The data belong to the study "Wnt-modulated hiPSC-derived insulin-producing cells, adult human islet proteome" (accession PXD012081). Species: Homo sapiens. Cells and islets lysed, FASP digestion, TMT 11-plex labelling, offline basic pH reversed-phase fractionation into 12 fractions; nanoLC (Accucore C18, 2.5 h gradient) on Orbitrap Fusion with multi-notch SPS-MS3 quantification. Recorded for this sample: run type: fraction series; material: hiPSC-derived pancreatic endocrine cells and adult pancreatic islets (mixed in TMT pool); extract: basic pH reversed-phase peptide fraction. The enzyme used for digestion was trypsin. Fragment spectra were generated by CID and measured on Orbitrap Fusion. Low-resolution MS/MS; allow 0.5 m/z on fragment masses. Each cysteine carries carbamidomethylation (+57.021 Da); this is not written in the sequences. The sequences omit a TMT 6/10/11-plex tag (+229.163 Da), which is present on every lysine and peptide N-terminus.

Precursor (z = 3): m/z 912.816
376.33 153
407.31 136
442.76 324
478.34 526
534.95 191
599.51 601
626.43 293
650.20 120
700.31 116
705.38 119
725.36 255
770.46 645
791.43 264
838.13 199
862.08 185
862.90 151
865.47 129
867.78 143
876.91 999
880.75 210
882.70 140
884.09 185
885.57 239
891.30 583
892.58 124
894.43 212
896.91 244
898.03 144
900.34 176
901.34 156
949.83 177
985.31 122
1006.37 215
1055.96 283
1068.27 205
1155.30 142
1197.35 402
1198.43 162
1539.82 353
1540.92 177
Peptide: SVPHYAAIEPDGN(deam)GLM(ox)IVSYK, probability 95%
Molecular formula: C118[13C]8H196N26[15N]2O37S
Share of listed intensity explained: 74%
Taxon: Homo sapiens
Precursor neutral mass: 2735.426 Da
Order not shown by the fragments: S1-H4, P10-D11, G12-N13, G14-L15, S19-K21
Fragment annotation:
376.33 153 ?
407.31 136 b5++
442.76 324 b6++
478.34 526 b7++
534.95 191 b8++
599.51 601 b9++
626.43 293 ?
650.20 120 b4
700.31 116 ?
705.38 119 b11++
725.36 255 y4
770.46 645 y12++
791.43 264 b13++
838.13 199 y5
862.08 185 ?
862.90 151 ?
865.47 129 ?
867.78 143 b15-NH3++ or b15-H2O++
876.91 999 b15++
880.75 210 ?
882.70 140 ?
884.09 185 b6
885.57 239 ?
891.30 583 y14++
892.58 124 ?
894.43 212 ?
896.91 244 ?
898.03 144 ?
900.34 176 ?
901.34 156 ?
949.83 177 b16++
985.31 122 y6
1006.37 215 b17++
1055.96 283 b18++
1068.27 205 b8
1155.30 142 y8
1197.35 402 b9
1198.43 162 b9 iso1
1539.82 353 y12
1540.92 177 y12 iso1